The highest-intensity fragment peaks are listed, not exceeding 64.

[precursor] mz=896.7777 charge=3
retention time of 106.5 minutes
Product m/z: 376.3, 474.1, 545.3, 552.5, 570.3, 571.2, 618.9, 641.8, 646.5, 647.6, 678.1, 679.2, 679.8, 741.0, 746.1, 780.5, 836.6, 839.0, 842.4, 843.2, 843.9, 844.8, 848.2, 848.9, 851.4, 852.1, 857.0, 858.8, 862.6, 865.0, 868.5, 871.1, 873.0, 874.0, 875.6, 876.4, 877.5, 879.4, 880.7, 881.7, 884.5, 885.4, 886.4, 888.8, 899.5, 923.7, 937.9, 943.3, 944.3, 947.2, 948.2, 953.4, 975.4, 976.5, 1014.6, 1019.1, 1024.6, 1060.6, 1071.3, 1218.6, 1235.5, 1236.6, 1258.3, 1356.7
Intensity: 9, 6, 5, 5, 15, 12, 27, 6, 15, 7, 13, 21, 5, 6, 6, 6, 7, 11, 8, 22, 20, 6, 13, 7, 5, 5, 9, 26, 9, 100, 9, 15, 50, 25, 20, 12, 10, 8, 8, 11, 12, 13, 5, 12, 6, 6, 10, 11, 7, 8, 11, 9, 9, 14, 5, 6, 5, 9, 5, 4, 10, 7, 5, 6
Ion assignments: y1 376.3 | y3 570.3 | y10 1235.5 | b2 474.1 | b3 545.3 | b13++ 888.8 | b6 or b14-H3PO4++ 868.5 | y10 isotope 1236.6
Peptide call: [TMT6plex]-IMAPPERDM[Oxidation]S[Phospho]PPEGDVAPPK[TMT6plex] (medium, 70%) / [TMT6plex]-IM[Oxidation]APPERDMS[Phospho]PPEGDVAPPK[TMT6plex] (very low, 20%)
Neutral mass: 2687.311 Da

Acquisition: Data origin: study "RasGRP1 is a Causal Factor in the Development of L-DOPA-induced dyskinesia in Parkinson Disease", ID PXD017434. The origin of the sample is Mus musculus. Recorded for this sample: material: striatum; treatment: L-DOPA; extract: phosphopeptide enrichment (Fe-NTA). The enzyme used for digestion was trypsin. Note that the data were acquired on Orbitrap Fusion with CID fragmentation. Fragment masses are of low resolution, good to about 0.5 m/z.